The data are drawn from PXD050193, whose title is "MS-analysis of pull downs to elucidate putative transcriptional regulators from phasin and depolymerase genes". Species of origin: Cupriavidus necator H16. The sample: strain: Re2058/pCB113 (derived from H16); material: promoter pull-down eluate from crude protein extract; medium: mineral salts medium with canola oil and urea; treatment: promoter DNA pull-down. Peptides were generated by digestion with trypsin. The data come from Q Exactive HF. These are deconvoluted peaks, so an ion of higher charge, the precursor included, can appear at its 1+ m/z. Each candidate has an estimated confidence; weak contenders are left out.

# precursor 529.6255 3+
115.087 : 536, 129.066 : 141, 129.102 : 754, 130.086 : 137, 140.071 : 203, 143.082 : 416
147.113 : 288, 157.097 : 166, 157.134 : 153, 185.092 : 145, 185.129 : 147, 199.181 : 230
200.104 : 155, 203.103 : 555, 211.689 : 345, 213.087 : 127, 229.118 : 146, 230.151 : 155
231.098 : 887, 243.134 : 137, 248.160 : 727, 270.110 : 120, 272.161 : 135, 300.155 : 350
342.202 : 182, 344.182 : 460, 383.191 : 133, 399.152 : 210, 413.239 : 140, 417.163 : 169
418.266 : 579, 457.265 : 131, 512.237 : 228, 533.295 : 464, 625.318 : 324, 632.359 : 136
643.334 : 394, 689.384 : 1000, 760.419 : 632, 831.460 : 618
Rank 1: TELIDAIAAGVDGLTK
Est. probability: 0.99
Other contenders: none
Modified residues: none
Monoisotopic mass: 1585.8563 Da
Error: -1.0 ppm
Bond coverage: 12 of 15
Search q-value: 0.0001
Taxon: Cupriavidus necator
Measured neutral mass: 1585.855 Da
Ions assigned: 147.11 [y1] | 248.16 [y2] | 418.27 [y4] | 533.30 [y5] | 632.36 [y6] | 689.38 [y7] | 760.42 [y8] | 831.46 [y9] | 231.10 [b2] | 344.18 [b3] | 457.27 [b4] | 643.33 [b6] | 129.10 [y1-H2O] | 130.09 [y1-NH3] | 230.15 [y2-H2O] | 213.09 [b2-H2O] | 625.32 [b6-H2O] | 203.10 [a2] | 115.09 [AA-CO internal] | 129.07 [AG internal] | 143.08 [AA internal] | 157.10 [GV internal] | 157.13 [AI-CO internal] | 185.13 [AI internal] | 200.10 [AAG internal] | 229.12 [ID internal] | 243.13 [EL internal] | 272.16 [GLT internal] | 300.16 [IDA internal] | 342.20 [LID internal] | 413.24 [LIDA internal]